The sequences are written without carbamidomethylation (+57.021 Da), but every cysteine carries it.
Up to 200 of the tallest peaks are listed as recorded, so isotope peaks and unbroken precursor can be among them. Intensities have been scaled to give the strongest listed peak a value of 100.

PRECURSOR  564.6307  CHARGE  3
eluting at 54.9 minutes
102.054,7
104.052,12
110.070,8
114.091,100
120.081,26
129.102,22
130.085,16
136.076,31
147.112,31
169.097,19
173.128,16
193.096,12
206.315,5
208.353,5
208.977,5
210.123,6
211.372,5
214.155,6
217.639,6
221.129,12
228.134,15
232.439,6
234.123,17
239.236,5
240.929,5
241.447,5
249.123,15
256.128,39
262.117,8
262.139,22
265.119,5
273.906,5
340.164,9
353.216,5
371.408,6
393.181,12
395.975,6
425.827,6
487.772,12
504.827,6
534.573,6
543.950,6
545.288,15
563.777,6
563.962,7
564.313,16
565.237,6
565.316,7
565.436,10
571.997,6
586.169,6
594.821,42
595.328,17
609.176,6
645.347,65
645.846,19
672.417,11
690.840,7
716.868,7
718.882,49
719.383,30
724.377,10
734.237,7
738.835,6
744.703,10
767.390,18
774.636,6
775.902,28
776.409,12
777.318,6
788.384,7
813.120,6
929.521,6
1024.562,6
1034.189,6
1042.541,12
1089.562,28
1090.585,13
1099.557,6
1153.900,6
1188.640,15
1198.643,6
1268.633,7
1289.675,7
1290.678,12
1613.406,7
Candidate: (+42.01)-VNFTVDQIRAIMDK - 0.99
Molecular formula: C74H122N20O23S; Theoretical neutral mass: 1690.8712 Da; Mass error: -0.6 ppm; Cleavages seen: 9 of 13; From protein: Elongation factor 2 (EEF2, P13639); Location: 2-15; Organism: Homo sapiens; Observed mass: 1690.870 Da
Matched peaks:
147.11	y(1)
262.14	y(2)
393.18	y(3)
487.77	y(8)²⁺
1089.56	y(9)
545.29	y(9)²⁺
1188.64	y(10)
594.82	y(10)²⁺
1289.68	y(11)
645.35	y(11)²⁺
718.88	y(12)²⁺
775.90	y(13)²⁺
256.13	b(2)
129.10	y(1)-H2O
130.09	y(1)-NH3
767.39	y(13)-NH3²⁺
114.09	a(1)
228.13	a(2)
221.13	int. FT-CO
234.12	int. NF-CO
249.12	int. FT
262.12	int. NF
104.05	Imm-M
120.08	Imm-F
645.85	y(11)²⁺ iso1
719.38	y(12)²⁺ iso1
776.41	y(13)²⁺ iso1

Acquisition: Source species: Homo sapiens. Protein digestion was performed with trypsin. Fragmentation was done with HCD.